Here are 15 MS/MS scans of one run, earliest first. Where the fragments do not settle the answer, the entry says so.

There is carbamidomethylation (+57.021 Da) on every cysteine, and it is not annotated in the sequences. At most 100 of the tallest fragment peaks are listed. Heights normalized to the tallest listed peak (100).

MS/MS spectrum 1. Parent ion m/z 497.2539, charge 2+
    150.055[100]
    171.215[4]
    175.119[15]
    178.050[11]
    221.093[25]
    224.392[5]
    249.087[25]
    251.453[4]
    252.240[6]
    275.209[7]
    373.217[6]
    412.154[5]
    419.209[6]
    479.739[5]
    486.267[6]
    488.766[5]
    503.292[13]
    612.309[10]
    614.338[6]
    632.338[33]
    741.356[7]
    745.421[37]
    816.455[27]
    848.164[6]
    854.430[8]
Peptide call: TM[+15.9949]LSELQR - 0.50
Neutral mass: 992.493 Da
Fragment annotation: y6+ 745.42, y5+ 632.34, a2+ 221.09, y1+ 175.12, y6++ 373.22

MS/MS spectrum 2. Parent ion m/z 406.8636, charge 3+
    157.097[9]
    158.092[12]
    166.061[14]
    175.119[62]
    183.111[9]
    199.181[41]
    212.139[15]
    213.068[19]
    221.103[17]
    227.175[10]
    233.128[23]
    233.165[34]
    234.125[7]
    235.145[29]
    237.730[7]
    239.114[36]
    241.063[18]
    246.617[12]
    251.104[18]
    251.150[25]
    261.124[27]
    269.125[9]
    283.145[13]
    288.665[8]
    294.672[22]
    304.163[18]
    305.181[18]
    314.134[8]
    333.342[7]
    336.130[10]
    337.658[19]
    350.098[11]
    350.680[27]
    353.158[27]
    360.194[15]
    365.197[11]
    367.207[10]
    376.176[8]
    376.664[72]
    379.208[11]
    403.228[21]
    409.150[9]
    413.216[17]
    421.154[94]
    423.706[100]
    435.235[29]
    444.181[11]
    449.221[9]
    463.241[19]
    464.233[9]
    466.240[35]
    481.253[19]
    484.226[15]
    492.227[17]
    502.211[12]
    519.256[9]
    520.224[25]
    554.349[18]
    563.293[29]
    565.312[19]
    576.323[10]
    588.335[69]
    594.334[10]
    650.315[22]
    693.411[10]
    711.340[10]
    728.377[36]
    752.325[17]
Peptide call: no confident match
Neutral mass: 1217.569 Da

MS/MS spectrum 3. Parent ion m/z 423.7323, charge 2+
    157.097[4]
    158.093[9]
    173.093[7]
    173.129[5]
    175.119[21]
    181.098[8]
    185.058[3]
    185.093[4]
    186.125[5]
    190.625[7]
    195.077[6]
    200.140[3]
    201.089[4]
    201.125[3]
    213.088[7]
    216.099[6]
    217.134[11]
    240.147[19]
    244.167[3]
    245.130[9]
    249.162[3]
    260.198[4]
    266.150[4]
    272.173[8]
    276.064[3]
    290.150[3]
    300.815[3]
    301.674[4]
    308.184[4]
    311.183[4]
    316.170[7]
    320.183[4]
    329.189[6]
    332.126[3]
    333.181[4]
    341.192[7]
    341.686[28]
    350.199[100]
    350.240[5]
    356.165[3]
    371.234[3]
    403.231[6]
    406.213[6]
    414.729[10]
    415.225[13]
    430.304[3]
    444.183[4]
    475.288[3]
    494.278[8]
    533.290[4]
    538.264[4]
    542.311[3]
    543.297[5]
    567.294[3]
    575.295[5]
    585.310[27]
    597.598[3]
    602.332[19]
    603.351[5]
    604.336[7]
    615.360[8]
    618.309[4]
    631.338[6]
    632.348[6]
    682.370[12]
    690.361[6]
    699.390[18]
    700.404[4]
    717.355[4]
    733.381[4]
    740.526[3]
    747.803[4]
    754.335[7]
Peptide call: unidentified
Neutral mass: 845.450 Da

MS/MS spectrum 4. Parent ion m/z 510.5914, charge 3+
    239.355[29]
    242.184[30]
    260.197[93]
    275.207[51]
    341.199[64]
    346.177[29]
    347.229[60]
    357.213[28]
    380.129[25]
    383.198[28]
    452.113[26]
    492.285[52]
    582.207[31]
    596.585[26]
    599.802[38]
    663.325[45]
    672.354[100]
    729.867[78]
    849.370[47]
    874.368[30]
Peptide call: none found
Neutral mass: 1528.752 Da

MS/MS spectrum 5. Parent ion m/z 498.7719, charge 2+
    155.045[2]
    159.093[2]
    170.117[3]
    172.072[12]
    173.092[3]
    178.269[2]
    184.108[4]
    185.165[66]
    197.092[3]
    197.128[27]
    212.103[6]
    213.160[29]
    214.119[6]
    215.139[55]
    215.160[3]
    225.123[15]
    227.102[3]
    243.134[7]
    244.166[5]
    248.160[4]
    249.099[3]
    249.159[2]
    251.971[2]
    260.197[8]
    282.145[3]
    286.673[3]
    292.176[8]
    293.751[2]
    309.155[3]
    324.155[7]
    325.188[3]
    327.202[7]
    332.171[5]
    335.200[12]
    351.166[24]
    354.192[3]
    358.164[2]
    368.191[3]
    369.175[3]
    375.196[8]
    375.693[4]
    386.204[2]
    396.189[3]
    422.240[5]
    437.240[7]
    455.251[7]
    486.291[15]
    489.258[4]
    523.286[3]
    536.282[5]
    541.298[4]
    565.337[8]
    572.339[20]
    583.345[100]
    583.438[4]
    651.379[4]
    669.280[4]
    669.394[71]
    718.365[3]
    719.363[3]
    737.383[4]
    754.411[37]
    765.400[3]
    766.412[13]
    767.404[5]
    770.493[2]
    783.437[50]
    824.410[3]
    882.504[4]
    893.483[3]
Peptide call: EIGNPPELK - 0.75
Neutral mass: 995.529 Da
Fragment annotation: y5+ 583.35, a2+ 215.14, y7+ 754.41, y4+ 486.29, b2-H2O+ 225.12, y5++ 292.18, y2+ 260.20, y5-H2O+ 565.34, PPEL internal 437.24, PPE internal 324.16, b2+ 243.13, y7-NH3+ 737.38, b4-H2O+ 396.19, b3-H2O+ 282.15, NPP internal 309.16
Looks chimeric with: IVNPPNLTK, charge 2, m/z 498.30; its peaks: b2+ 213.16, y2+ 248.16, b3+ 327.20, y5+ 572.34, y6+ 669.39, y7+ 783.44, y8+ 882.50

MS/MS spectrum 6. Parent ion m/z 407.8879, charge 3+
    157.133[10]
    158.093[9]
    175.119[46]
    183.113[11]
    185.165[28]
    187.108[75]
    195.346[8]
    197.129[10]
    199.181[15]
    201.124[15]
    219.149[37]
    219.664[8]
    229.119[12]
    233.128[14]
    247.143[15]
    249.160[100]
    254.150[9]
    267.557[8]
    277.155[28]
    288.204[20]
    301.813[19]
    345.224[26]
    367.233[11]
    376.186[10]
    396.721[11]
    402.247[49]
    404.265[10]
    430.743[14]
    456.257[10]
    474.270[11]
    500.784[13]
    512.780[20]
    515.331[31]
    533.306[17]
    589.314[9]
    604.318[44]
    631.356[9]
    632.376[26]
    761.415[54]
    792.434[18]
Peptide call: DVFVEVETKR - 0.95
Precursor error: +1.4 ppm; Share of listed intensity explained: 29%; Protein match: Bifunctional chorismate mutase/prephenate dehydratase (pheA, O67085); Neutral mass: 1220.642 Da
Fragment annotation: a2+ 187.11, y6+ 761.42, y1+ 175.12, y5+ 632.38, y4+ 533.31, y7++ 430.74, y3+ 404.27, FVE internal 376.19, y1-NH3+ 158.09

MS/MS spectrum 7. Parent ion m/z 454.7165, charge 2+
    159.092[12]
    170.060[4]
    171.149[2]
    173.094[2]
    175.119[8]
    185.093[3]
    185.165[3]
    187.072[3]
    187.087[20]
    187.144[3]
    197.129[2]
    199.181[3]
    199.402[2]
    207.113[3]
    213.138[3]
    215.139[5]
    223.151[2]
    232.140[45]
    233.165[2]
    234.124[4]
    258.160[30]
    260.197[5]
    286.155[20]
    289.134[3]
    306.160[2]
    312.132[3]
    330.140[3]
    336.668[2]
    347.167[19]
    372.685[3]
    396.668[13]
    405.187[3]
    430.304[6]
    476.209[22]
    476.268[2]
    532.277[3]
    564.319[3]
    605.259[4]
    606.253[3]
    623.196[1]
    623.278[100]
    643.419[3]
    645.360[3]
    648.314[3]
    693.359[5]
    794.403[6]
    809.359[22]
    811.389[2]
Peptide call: unidentified
Neutral mass: 907.418 Da

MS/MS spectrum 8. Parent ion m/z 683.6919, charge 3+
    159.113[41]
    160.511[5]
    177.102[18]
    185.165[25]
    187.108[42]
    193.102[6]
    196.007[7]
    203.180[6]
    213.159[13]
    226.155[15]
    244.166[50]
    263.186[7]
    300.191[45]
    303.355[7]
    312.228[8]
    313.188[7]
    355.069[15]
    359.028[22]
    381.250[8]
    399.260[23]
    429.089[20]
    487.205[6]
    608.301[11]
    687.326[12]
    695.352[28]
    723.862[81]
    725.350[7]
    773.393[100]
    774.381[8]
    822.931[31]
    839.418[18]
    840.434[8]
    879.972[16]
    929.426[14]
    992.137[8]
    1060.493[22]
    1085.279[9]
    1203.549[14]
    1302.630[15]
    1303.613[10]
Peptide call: no peptide assigned
Neutral mass: 2048.054 Da

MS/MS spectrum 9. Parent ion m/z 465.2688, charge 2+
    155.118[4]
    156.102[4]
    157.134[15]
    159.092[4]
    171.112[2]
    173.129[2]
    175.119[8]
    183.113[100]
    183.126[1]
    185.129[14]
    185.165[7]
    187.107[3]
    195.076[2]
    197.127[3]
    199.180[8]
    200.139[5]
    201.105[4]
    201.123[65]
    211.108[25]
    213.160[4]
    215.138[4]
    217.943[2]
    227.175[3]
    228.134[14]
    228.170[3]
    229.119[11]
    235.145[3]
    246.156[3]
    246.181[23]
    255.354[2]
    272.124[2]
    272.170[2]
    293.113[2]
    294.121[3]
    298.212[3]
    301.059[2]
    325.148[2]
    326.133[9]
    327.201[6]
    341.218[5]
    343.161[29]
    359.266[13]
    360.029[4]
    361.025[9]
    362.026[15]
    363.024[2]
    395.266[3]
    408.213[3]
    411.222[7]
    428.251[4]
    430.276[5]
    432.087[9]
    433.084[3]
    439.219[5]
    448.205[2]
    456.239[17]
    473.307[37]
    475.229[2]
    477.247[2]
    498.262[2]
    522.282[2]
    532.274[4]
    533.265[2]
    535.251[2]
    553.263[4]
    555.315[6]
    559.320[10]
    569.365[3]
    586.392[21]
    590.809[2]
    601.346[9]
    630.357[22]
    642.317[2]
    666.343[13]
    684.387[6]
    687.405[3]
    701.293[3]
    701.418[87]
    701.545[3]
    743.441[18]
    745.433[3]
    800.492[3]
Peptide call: EVDLNLVK - 0.98
Precursor error: +0.1 ppm; Share of listed intensity explained: 50%; Protein match: Reverse gyrase 2 (rgy2, O67226); Neutral mass: 928.523 Da
Fragment annotation: y6+ 701.42, a2+ 201.12, y4+ 473.31, DLN internal 343.16, b2-H2O+ 211.11, y2+ 246.18, y5+ 586.39, LN internal 228.13, y3+ 359.27, b6-H2O+ 666.34, b2+ 229.12, b3-H2O+ 326.13, LV-CO internal 185.17, NLV internal 327.20, y6-NH3+ 684.39, LN-CO internal 200.14, LNL internal 341.22, b4-H2O+ 439.22, b5-H2O+ 553.26, LV internal 213.16, y5-NH3+ 569.37, y7+ 800.49, y2-H2O+ 228.17
Looks chimeric with: ALLAEAIAR, charge 2, m/z 464.28; its peaks: y1+ 175.12, b2+ 185.13, y2+ 246.16, b3+ 298.21, y4+ 430.28, y5+ 559.32, y6+ 630.36, y7+ 743.44

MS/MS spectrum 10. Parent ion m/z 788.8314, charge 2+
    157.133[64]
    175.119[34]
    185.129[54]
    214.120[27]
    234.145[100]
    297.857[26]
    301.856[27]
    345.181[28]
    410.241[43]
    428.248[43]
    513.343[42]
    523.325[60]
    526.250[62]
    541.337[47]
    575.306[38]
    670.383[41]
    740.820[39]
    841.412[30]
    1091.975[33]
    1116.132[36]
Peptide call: no confident match
Neutral mass: 1575.648 Da

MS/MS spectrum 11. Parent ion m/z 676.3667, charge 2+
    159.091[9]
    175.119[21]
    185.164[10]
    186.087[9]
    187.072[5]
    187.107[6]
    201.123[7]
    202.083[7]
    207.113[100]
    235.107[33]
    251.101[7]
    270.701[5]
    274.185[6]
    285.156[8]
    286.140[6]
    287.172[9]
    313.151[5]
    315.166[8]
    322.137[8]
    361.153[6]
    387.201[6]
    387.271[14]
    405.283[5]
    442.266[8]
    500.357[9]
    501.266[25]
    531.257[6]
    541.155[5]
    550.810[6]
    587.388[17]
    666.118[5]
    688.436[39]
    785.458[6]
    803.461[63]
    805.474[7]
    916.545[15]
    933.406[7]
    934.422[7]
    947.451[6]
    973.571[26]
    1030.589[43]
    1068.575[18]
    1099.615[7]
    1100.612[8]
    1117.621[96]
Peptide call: no reliable match
Neutral mass: 1350.719 Da

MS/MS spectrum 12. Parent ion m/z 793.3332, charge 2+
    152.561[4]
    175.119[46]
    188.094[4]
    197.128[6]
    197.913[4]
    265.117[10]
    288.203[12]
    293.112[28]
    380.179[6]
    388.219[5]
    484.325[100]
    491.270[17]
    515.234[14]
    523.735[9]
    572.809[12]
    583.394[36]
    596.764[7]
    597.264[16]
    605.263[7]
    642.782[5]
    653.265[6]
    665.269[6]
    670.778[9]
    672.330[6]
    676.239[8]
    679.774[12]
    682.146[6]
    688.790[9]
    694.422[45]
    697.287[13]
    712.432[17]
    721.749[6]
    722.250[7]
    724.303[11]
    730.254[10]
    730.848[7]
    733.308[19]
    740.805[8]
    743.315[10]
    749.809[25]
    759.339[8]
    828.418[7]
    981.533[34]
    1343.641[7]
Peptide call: unassigned
Neutral mass: 1584.652 Da

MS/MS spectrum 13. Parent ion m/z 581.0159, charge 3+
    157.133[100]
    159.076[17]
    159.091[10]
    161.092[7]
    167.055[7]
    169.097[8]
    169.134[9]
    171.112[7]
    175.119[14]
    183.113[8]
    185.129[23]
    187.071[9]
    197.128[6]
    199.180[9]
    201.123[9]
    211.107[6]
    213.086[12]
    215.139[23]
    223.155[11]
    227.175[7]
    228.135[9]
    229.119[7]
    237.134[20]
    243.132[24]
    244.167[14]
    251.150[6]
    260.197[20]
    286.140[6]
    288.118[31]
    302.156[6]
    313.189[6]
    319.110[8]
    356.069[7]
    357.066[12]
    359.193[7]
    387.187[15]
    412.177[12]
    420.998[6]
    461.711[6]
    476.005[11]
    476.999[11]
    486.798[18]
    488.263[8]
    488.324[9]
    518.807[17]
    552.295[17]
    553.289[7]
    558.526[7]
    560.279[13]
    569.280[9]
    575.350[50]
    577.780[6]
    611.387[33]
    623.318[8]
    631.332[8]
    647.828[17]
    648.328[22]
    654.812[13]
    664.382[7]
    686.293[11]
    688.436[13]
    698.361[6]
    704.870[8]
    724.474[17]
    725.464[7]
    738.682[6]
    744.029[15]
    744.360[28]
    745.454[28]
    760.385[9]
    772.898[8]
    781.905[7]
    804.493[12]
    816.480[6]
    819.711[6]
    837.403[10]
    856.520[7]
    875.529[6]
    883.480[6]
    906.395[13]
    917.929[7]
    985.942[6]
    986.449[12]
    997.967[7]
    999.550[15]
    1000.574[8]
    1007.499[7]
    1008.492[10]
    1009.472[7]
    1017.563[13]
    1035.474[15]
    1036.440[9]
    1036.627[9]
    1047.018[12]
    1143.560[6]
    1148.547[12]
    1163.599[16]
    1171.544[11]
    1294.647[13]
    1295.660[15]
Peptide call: KVNVVAIGGGTGLSSLLR - 0.90
Precursor error: +0.1 ppm; Share of listed intensity explained: 15%; Protein match: Putative gluconeogenesis factor (aq_778, O66974); Neutral mass: 1740.026 Da
Fragment annotation: y5+ 575.35, b6+ 611.39, y7+ 745.45, b7+ 724.47, y11-H2O+ 999.55, y1+ 175.12, y6+ 688.44, y11+ 1017.56, y4+ 488.32

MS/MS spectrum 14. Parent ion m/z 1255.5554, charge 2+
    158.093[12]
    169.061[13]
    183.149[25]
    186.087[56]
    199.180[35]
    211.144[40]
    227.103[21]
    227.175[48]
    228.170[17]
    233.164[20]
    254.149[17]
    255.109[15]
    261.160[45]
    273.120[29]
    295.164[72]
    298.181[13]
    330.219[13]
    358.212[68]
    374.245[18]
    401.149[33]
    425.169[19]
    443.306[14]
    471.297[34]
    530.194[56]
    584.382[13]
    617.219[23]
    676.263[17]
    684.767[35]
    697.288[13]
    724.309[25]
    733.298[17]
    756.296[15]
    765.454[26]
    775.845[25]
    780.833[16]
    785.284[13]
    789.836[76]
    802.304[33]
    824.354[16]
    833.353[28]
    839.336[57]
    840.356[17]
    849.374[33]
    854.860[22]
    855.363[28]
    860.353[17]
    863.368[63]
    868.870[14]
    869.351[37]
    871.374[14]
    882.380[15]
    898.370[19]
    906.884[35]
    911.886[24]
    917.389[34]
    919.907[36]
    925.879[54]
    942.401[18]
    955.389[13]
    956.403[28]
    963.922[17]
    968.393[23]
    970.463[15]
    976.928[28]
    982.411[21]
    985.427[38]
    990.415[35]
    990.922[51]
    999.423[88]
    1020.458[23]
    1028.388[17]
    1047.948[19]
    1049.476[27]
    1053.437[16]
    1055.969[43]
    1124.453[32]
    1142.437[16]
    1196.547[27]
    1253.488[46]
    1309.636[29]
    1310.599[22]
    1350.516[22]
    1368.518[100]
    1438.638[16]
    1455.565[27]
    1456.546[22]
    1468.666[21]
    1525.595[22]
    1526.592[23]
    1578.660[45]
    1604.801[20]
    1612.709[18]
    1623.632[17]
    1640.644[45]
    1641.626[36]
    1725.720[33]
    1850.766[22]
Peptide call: no reliable match
Neutral mass: 2509.096 Da

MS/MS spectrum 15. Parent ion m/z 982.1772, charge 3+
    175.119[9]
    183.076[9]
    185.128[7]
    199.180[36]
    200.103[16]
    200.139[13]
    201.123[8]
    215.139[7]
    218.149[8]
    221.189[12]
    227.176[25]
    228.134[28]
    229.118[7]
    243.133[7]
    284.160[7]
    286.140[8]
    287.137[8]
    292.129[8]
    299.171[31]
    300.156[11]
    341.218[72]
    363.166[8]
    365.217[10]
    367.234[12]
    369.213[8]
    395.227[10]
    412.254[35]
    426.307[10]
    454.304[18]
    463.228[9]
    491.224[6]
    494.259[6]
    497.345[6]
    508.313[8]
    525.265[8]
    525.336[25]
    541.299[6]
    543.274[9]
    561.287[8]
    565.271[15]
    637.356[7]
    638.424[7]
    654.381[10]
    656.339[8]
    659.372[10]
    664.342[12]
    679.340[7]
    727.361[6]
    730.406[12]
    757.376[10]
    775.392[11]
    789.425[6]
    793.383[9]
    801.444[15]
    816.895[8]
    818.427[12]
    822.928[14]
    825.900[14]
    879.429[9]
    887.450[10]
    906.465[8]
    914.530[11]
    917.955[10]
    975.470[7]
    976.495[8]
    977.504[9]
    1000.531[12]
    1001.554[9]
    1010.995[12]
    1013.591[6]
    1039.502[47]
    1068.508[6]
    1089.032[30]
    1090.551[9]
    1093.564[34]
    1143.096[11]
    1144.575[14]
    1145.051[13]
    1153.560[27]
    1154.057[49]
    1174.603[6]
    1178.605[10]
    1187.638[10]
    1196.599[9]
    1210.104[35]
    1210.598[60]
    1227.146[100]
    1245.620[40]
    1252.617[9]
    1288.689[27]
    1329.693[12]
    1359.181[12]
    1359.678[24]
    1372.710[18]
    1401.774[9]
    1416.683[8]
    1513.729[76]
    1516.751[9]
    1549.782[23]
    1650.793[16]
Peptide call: none found
Neutral mass: 2943.510 Da
Some peaks fit a peptide that may have been co-isolated: IINLALEVGADAIHPGYGFLAENAEFAK, charge 3, m/z 981.84; its peaks: y2+ 218.15, b2+ 227.18, b3+ 341.22, y3+ 365.22, b4+ 454.30, y4+ 494.26, b5+ 525.34, b6+ 638.42, y6+ 679.34, y11+ 1196.60, y13+ 1416.68, y14+ 1513.73, y15+ 1650.79

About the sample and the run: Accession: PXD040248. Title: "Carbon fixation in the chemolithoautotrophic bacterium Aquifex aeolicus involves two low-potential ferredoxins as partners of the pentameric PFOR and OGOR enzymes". Taxon: Aquifex aeolicus. The proteins had been digested by trypsin. Mass spectrometer: Q Exactive. Fragmentation method: HCD.